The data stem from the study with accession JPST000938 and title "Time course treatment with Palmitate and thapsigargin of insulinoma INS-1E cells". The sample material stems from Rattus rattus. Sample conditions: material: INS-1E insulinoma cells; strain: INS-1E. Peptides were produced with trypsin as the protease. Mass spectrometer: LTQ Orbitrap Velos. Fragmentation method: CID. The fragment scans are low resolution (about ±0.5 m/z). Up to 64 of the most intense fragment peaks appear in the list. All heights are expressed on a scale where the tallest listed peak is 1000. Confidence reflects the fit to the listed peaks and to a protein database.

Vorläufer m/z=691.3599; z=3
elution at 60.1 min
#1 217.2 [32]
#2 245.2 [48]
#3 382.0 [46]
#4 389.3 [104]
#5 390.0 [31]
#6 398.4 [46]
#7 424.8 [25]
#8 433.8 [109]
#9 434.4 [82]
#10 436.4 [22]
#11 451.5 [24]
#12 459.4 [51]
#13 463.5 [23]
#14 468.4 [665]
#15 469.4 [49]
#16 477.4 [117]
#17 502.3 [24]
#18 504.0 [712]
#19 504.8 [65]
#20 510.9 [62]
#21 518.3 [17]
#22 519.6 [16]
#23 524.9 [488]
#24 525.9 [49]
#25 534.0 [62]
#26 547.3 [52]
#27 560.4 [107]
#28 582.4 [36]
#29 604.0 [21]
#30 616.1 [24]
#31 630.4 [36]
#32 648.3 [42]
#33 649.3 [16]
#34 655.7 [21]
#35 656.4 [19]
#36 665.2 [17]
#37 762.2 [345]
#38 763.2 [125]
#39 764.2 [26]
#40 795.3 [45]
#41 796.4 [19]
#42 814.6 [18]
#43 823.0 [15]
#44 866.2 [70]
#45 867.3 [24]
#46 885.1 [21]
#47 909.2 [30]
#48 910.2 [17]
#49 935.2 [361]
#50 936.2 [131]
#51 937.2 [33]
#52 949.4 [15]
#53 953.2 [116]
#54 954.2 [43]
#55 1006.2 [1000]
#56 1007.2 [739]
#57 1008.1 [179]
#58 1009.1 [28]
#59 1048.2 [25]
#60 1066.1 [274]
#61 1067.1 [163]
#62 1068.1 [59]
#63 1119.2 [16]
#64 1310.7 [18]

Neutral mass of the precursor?
Applying (m/z − 1.00728) × 3 yields 2071.058 Da.

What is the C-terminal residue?
R (arginine).

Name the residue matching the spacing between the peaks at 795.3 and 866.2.
The observed gap, 70.9, agrees with the residue mass of alanine (A), 71.0.

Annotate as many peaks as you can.
m/z 433.8: b1 or b5(2+)
m/z 477.4: b6(2+)
m/z 504.0: y8(2+)
m/z 524.9: b7-18(2+)
m/z 560.4: y9(2+)
m/z 648.3: b3
m/z 649.3: b3 isotope
m/z 655.7: b9(2+)
m/z 762.2: y6
m/z 795.3: b4
m/z 796.4: b4 isotope
m/z 866.2: b5
m/z 867.3: b5 isotope
m/z 909.2: y7
m/z 910.2: y7 isotope
m/z 935.2: b6-18
m/z 936.2: b6-18 isotope
m/z 953.2: b6
m/z 954.2: b6 isotope
m/z 1006.2: y8
m/z 1007.2: y8 isotope
m/z 1048.2: b7-18
m/z 1066.1: b7
m/z 1067.1: b7 isotope
m/z 1119.2: y9

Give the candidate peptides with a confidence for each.
[iTRAQ8plex]-ELTM[Oxidation]ASLPFPFDVER
Certainty: 0.99

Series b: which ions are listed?
b3, b4, b5, b6, b7 and b9.

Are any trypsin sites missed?
No site was missed.

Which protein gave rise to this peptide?
5'-3' exoribonuclease (Xrn2, A6K799, Rattus norvegicus), residues 316 to 330.